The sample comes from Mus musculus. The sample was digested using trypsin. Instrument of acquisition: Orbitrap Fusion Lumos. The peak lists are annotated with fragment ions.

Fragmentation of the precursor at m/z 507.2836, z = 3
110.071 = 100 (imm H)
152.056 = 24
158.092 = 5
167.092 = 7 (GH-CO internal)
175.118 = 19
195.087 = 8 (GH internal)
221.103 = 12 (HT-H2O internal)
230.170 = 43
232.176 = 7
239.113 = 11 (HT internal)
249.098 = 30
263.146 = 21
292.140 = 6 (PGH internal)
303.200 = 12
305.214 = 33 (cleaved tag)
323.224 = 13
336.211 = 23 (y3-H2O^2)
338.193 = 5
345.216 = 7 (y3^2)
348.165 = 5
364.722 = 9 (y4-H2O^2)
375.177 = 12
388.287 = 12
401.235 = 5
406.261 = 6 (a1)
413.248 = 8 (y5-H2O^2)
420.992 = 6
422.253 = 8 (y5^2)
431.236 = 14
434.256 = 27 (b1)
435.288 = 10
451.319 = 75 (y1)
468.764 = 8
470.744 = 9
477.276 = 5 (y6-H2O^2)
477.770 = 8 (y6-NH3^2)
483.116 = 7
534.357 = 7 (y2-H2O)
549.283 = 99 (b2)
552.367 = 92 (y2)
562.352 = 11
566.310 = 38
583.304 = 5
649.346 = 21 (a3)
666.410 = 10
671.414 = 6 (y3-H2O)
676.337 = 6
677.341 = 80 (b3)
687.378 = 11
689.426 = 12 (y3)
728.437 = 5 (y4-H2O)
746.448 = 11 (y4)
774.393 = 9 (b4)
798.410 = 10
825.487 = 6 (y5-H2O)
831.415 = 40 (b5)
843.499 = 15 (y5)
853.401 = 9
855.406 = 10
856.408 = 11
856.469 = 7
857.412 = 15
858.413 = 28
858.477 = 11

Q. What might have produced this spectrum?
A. {"(tmtpro)-EDQPGHTK(tmtpro)": 0.99}